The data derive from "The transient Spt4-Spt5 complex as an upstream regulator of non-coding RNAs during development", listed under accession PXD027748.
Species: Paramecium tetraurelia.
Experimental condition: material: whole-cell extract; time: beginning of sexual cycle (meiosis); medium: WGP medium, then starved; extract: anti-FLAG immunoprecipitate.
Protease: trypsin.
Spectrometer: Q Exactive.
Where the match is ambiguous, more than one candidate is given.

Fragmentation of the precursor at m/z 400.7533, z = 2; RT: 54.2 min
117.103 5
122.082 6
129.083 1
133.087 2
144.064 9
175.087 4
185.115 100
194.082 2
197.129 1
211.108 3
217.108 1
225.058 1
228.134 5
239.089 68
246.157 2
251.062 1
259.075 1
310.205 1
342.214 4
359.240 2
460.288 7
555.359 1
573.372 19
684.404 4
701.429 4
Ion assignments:
573.372: y5
460.288: y4
228.134: b2
684.404: y6-NH3
342.214: y3-NH3
701.429: y6
211.108: b2-NH3
246.157: y2
359.240: y3
Candidates, best first:
1) VQLTLAR 0.99
Mods: none; Precursor error: +0.6 ppm; Explained intensity: 19%; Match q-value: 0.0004; Measured neutral mass: 799.492 Da